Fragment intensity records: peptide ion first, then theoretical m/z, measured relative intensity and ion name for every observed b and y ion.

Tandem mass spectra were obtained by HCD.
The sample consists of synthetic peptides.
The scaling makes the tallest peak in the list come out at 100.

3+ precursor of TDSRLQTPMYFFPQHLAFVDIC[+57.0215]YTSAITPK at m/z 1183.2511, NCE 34
147.113 | 25.7 [y1]
244.166 | 100.0 [y2]
345.213 | 52.0 [y3]
458.297 | 9.6 [y4]
460.215 | 15.4 [b4]
529.334 | 10.6 [y5]
597.285 | 13.8 [b10++]
616.366 | 12.9 [y6]
670.819 | 23.4 [b11++]
802.405 | 26.6 [b7]
925.438 | 43.4 [b15++]
981.980 | 29.3 [b16++]
1017.499 | 38.9 [b17++]
1030.499 | 25.2 [b9]
1091.033 | 36.4 [b18++]
1140.567 | 24.6 [b19++]
1153.592 | 18.0 [y10]
1193.562 | 23.3 [b10]
1198.081 | 37.5 [b20++]
1268.619 | 21.2 [y11]
1340.630 | 37.0 [b11]
1367.688 | 13.2 [y12]
1487.699 | 77.6 [b12]
1514.756 | 19.3 [y13]
1585.793 | 25.2 [y14]
1712.810 | 35.6 [b14]

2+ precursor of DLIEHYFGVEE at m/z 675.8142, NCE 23
148.060 | 48.3 [y1]
229.118 | 17.5 [b2]
277.103 | 57.2 [y2]
342.202 | 5.0 [b3]
376.171 | 3.7 [y3]
433.193 | 9.4 [y4]
471.245 | 0.8 [b4]
488.232 | 5.9 [b8++]
537.766 | 12.9 [b9++]
561.759 | 6.3 [y9++]
580.261 | 3.2 [y5]
602.288 | 14.5 [b10++]
608.304 | 5.3 [b5]
618.301 | 0.9 [y10++]
771.367 | 12.3 [b6]
880.384 | 2.7 [y7]
918.436 | 24.1 [b7]
975.457 | 34.6 [b8]
1009.426 | 9.0 [y8]
1074.526 | 100.0 [b9]
1122.510 | 8.7 [y9]
1203.568 | 34.7 [b10]

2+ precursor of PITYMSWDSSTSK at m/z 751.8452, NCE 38
147.113 | 53.2 [y1]
211.144 | 100.0 [b2]
234.145 | 37.3 [y2]
312.192 | 70.3 [b3]
335.193 | 29.3 [y3]
422.225 | 34.1 [y4]
475.255 | 9.9 [b4]
509.257 | 71.8 [y5]
624.284 | 52.1 [y6]
810.363 | 31.3 [y7]
897.395 | 49.0 [y8]
1028.435 | 30.8 [y9]
1191.499 | 18.2 [y10]
1292.546 | 31.2 [y11]

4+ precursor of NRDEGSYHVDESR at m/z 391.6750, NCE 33
175.119 | 41.7 [y1]
193.593 | 1.5 [b3++]
258.114 | 3.9 [b4++]
262.151 | 87.7 [y2]
271.151 | 16.6 [b2]
371.678 | 83.3 [y6++]
386.178 | 30.2 [b3]
391.194 | 84.4 [y3]
453.209 | 15.7 [y7++]
483.883 | 5.2 [y12+++]
496.725 | 10.2 [y8++]
506.221 | 85.9 [y4]
515.221 | 12.7 [b4]
525.236 | 9.6 [y9++]
572.242 | 6.1 [b5]
605.289 | 100.0 [y5]
742.348 | 39.4 [y6]

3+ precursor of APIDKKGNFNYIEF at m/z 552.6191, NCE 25
166.086 | 100.0 [y1]
169.097 | 11.0 [b2]
282.181 | 5.2 [b3]
295.129 | 14.5 [y2]
397.208 | 5.6 [b4]
408.213 | 0.9 [y3]
486.269 | 0.5 [b9++]
525.303 | 1.1 [b5]
543.291 | 11.1 [b10++]
624.822 | 67.9 [b11++]
630.325 | 0.9 [y10++]
681.364 | 65.3 [b12++]
744.380 | 0.9 [y12++]
745.886 | 65.0 [b13++]
792.906 | 0.8 [y13++]
824.462 | 0.8 [b8]
971.531 | 1.3 [b9]
1085.574 | 1.0 [b10]
1248.637 | 0.8 [b11]

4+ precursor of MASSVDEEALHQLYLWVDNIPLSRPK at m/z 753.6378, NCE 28
147.113 | 0.1 [y1]
203.085 | 24.2 [b2]
244.166 | 1.9 [y2]
290.117 | 6.4 [b3]
349.221 | 20.7 [y6++]
377.149 | 1.1 [b4]
400.267 | 1.4 [y3]
405.763 | 1.2 [y7++]
462.785 | 2.1 [y8++]
476.217 | 0.8 [b5]
487.299 | 4.2 [y4]
520.298 | 2.1 [y9++]
569.833 | 2.9 [y10++]
600.383 | 3.2 [y5]
649.788 | 1.1 [b12++]
660.367 | 0.7 [y16+++]
662.872 | 3.6 [y11++]
697.436 | 100.0 [y6]
706.330 | 2.3 [b13++]
719.414 | 2.1 [y12++]
721.741 | 0.7 [y18+++]
764.755 | 0.5 [y19+++]
787.861 | 2.7 [b14++]
800.946 | 1.8 [y13++]
807.769 | 1.4 [y20+++]
810.520 | 3.2 [y7]
844.403 | 3.1 [b15++]
846.111 | 7.2 [y21+++]
857.488 | 1.2 [y14++]
879.134 | 4.8 [y22+++]
908.145 | 5.4 [y23+++]
921.517 | 2.9 [y15++]
923.462 | 0.8 [b24+++]
924.562 | 5.0 [y8]
937.156 | 18.0 [y24+++]
955.813 | 1.5 [b25+++]
960.835 | 6.6 [y25+++]
986.977 | 0.7 [b17++]
990.047 | 4.4 [y16++]
1039.589 | 12.0 [y9]
1044.491 | 0.7 [b18++]
1046.589 | 1.7 [y17++]
1082.107 | 2.3 [y18++]
1101.512 | 0.7 [b19++]
1138.658 | 4.9 [y10]
1146.629 | 1.4 [y19++]
1158.054 | 0.5 [b20++]
1170.510 | 0.4 [b11]
1211.150 | 0.7 [y20++]
1268.663 | 2.0 [y21++]
1318.198 | 0.4 [y22++]
1324.737 | 2.5 [y11]
1411.652 | 1.0 [b13]
1437.821 | 0.8 [y12]
1574.716 | 0.8 [b14]
1687.800 | 1.4 [b15]